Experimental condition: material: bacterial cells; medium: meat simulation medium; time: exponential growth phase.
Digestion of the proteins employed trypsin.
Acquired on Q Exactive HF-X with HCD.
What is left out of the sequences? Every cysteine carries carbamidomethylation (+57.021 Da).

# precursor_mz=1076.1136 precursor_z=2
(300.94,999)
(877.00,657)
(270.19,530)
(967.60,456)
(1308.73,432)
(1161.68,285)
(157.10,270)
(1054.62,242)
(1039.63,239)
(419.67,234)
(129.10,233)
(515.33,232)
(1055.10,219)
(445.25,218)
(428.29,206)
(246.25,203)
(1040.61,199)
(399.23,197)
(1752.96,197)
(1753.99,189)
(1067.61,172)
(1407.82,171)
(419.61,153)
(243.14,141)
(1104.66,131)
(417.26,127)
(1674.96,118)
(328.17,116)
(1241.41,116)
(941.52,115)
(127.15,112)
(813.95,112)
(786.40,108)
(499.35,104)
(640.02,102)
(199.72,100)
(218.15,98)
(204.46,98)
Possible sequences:
* (+43.01)-LIEPTFVFGHPLEISPLAK: 80%
Neutral mass: 2150.213 Da
Labelled peaks:
- a1, 129.10
- b1, 157.10
- y2, 218.15
- IE internal, 243.14
- b2, 270.19
- b3, 399.23
- y4, 428.29
- PTFV internal, 445.25
- y5, 515.33
- y16^2, 877.00
- y17^2, 941.52
- y9, 967.60
- p-NH3^2, 1067.61
- y10, 1104.66
- y11, 1161.68
- y12, 1308.73
- y13, 1407.82
- y16, 1752.96